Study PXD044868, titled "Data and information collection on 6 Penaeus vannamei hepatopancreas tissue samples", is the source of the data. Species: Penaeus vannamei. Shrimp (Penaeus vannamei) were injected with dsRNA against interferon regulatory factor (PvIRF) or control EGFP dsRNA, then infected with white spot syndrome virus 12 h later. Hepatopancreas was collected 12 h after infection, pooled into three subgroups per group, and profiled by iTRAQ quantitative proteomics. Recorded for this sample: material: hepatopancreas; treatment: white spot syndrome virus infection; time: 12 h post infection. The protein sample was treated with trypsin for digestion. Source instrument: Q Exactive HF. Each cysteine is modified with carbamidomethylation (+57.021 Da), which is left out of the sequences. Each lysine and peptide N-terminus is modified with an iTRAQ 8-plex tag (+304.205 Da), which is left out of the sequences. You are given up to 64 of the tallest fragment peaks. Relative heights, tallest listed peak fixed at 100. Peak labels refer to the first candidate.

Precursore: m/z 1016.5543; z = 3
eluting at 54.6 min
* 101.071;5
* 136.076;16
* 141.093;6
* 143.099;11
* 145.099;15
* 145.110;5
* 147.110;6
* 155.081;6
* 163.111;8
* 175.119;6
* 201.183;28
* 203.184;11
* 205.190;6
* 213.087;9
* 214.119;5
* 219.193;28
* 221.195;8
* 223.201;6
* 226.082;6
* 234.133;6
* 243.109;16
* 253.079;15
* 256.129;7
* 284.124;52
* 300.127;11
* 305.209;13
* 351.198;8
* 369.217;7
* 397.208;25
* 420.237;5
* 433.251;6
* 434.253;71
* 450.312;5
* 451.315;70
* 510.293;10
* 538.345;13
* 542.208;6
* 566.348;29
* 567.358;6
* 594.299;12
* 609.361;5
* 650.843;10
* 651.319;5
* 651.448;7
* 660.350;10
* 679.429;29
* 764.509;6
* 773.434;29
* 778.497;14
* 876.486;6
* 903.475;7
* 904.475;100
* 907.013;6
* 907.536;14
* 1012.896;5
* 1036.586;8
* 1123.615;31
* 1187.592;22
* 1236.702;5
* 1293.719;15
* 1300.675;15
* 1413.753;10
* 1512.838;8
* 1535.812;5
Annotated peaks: y1 = 451.315, y2 = 566.348, y3 = 679.429, y4 = 778.497, y5 = 907.536, y6 = 1036.586, y7 = 1123.615, y8 = 1236.702, y9 = 1293.719, y11 = 1535.812, b1 = 434.253, b3 = 660.350, b4 = 773.434, b5 = 904.475, b8 = 1187.592, b9 = 1300.675, b10 = 1413.753, b11 = 1512.838, a5 = 876.486, internal PG = 155.081, internal VN = 214.119, internal NQ = 243.109, internal PGE = 284.124, internal NQG = 300.127, internal PGEL = 397.208, internal PGELL = 510.293, internal PGELLV = 609.361, Q immonium = 101.071
Putative peptide: EPELMPGELLVNQGISEEVLDK - 99%
Mods: only the fixed ones | Formula: C120[13C]14H223N31[15N]2O44S | Theoretical neutral mass: 3046.6358 Da | Precursor error: +1.7 ppm | Matched intensity: 66% | Bond coverage: 17 of 21 | Protein: Putative baculoviral IAP repeat-containing protein 6 isoform X1 (C7M84_019330, A0A423SF08) | Protein positions: 919-940 | Protein's organism: Penaeus vannamei | Neutral mass: 3046.641 Da | Order not fixed by the main ion series: P2-E3, P6-E8, N12-Q13